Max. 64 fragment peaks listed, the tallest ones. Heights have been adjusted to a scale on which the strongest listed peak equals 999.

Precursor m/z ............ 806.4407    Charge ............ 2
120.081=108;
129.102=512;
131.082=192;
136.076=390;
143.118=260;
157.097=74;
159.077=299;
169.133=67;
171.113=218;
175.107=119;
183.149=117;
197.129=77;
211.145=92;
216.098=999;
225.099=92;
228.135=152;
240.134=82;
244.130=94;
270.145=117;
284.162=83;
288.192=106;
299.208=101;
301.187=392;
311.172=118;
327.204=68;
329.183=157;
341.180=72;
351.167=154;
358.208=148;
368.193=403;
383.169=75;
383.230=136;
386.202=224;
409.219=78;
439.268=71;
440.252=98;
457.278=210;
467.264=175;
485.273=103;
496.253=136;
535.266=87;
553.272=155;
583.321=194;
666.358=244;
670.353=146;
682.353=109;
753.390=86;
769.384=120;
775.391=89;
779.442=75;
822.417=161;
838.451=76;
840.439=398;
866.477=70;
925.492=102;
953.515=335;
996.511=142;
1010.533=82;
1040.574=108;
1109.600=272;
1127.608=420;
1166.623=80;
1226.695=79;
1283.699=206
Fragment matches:
mz,ion
175.107,y2 +GV
288.192,y3 +I
583.321,y6 +HSA
670.353,y7 +S
1040.574,y11
1127.608,y12 +S
1283.699,y14 +GV
159.077,b2 +SA
216.098,b3 +G
329.183,b4 +L
386.202,b5 +G
485.273,b6 +V
1166.623,b13
157.097,y2-H2O
1109.600,y12-H2O
311.172,b4-H2O
368.193,b5-H2O
467.264,b6-H2O
131.082,a2
301.187,a4
358.208,a5
457.278,a6
228.135,internal GLG
244.130,internal GVS
327.204,internal GLGV
383.169,internal SHSA
409.219,internal HSAI
Peptide call: SAGLGVSSLGLSHSAIGV
Match probability: 99%
Chemical formula: C69H118N20O24 | Precursor mass error: +2.5 ppm | Explained intensity: 51% | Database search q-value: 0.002 | Measured neutral mass: 1610.867 Da | Order not shown by the fragments: S1-A2, S8-L11, S14-A15, G17-V18

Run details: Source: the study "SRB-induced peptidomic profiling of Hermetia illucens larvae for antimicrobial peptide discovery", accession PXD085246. The sample derives from Hermetia illucens. The sample: material: whole larvae; time: fifth-instar larvae, 24 h after challenge; treatment: untreated control; extract: 8 M urea lysate, ultrafiltration filtrate (peptides). Was there a digestion step? No, the peptides were measured without protease treatment. Precursors were fragmented using HCD; instrument: Q Exactive HF-X.